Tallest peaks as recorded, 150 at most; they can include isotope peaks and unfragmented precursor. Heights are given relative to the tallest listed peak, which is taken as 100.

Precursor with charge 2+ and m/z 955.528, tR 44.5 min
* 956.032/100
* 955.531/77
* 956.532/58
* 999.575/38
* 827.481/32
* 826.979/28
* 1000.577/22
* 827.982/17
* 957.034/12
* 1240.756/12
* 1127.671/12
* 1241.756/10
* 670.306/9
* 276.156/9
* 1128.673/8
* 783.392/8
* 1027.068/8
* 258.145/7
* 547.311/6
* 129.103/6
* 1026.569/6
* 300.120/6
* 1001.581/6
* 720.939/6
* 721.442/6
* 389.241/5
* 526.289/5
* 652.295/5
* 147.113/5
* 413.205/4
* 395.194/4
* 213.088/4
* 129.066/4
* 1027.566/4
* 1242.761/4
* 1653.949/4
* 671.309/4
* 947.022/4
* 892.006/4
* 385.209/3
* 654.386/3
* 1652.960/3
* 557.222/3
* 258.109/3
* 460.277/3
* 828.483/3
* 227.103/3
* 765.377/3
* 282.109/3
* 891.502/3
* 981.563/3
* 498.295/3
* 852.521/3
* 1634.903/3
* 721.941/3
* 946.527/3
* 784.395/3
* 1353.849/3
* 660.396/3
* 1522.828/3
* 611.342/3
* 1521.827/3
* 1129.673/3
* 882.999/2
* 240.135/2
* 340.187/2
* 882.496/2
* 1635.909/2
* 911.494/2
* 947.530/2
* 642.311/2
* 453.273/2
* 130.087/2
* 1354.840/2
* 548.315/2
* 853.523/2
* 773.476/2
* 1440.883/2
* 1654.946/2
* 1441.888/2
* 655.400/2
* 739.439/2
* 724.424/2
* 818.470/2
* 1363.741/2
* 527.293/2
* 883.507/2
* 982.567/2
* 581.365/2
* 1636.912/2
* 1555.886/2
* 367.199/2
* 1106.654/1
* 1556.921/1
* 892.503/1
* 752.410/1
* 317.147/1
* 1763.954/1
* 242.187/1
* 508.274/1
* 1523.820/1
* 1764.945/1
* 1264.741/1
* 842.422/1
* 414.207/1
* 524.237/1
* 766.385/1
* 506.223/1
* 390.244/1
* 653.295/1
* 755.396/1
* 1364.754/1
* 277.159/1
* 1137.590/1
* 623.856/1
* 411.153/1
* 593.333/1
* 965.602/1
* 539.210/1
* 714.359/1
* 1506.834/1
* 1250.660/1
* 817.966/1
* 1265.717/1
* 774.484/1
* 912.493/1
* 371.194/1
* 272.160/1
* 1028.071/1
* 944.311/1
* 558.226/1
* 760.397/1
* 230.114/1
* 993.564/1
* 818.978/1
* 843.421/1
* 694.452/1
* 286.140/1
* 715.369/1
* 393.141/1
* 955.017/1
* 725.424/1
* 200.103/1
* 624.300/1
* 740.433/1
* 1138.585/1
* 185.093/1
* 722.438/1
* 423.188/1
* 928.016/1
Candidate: GAEPDSILKPELLSAIEK
Certainty: 0.99
Monoisotopic mass: 1909.0408 Da
Backbone bonds with an ion: 15 of 17
Source protein: UBX domain-containing protein 6 (UBXN6, Q9BZV1)
Residues: 422-439
Species: Homo sapiens
Observed mass: 1909.041 Da
Order taken from the database: G1-A2, P10-E11
Assigned peaks:
m/z 147.113: y1
m/z 276.156: y2
m/z 389.241: y3
m/z 460.277: y4
m/z 547.311: y5
m/z 660.396: y6
m/z 773.476: y7
m/z 999.575: y9
m/z 1127.671: y10
m/z 1240.756: y11
m/z 1353.849: y12
m/z 1440.883: y13
m/z 720.939: y13²⁺
m/z 1555.886: y14
m/z 1652.960: y15
m/z 826.979: y15²⁺
m/z 891.502: y16²⁺
m/z 129.066: b2
m/z 258.109: b3
m/z 557.222: b6
m/z 670.306: b7
m/z 783.392: b8
m/z 911.494: b9
m/z 1137.590: b11
m/z 1250.660: b12
m/z 1363.741: b13
m/z 1521.827: b15
m/z 1634.903: b16
m/z 1763.954: b17
m/z 129.103: y1-H2O
m/z 130.087: y1-NH3
m/z 258.145: y2-H2O
m/z 981.563: y9-H2O
m/z 818.470: y15-NH3²⁺
m/z 882.496: y16-H2O²⁺
m/z 539.210: b6-H2O
m/z 652.295: b7-H2O
m/z 765.377: b8-H2O
m/z 752.410: b15-H2O²⁺
m/z 230.114: a3
m/z 642.311: a7
m/z 755.396: a8
m/z 946.527: parent-H2O²⁺
m/z 947.022: parent-NH3²⁺
m/z 955.531: parent²⁺
m/z 185.093: internal PD-CO
m/z 213.088: internal PD
m/z 227.103: internal EP
m/z 242.187: internal LK
m/z 272.160: internal LSA
m/z 282.109: internal PDS-H2O
m/z 300.120: internal PDS
m/z 340.187: internal PEL
m/z 413.205: internal PDSI
m/z 453.273: internal PELL
m/z 526.289: internal PDSIL
m/z 611.342: internal PELLSA
m/z 654.386: internal PDSILK
m/z 277.159: y2 M+1
m/z 390.244: y3 M+1
m/z 414.207: internal PDSI M+1
m/z 527.293: internal PDSIL M+1
m/z 548.315: y5 M+1
m/z 558.226: b6 M+1
m/z 653.295: b7-H2O M+1
m/z 671.309: b7 M+1
m/z 721.442: y13²⁺ M+1
m/z 721.941: y13²⁺ M+2
m/z 722.438: y13²⁺ M+3
m/z 766.385: b8-H2O M+1
m/z 774.484: y7 M+1
m/z 784.395: b8 M+1
m/z 818.978: y15-NH3²⁺ M+1
m/z 827.481: y15²⁺ M+1
m/z 827.982: y15²⁺ M+2
m/z 828.483: y15²⁺ M+3
m/z 882.999: y16-H2O²⁺ M+1
m/z 883.507: y16-H2O²⁺ M+2
m/z 892.006: y16²⁺ M+1
m/z 892.503: y16²⁺ M+2
m/z 912.493: b9 M+1
m/z 947.530: parent-NH3²⁺ M+1
m/z 956.032: parent²⁺ M+1
m/z 956.532: parent²⁺ M+2
m/z 957.034: parent²⁺ M+3
m/z 982.567: y9-H2O M+1
m/z 1000.577: y9 M+1
m/z 1001.581: y9 M+2
m/z 1128.673: y10 M+1
m/z 1129.673: y10 M+2
m/z 1138.585: b11 M+1
m/z 1241.756: y11 M+1
m/z 1242.761: y11 M+2
m/z 1364.754: b13 M+1
m/z 1441.888: y13 M+1
m/z 1522.828: b15 M+1
m/z 1523.820: b15 M+2
m/z 1635.909: b16 M+1
m/z 1636.912: b16 M+2
m/z 1764.945: b17 M+1

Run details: Origin (species): Homo sapiens. Fragmentation method: HCD.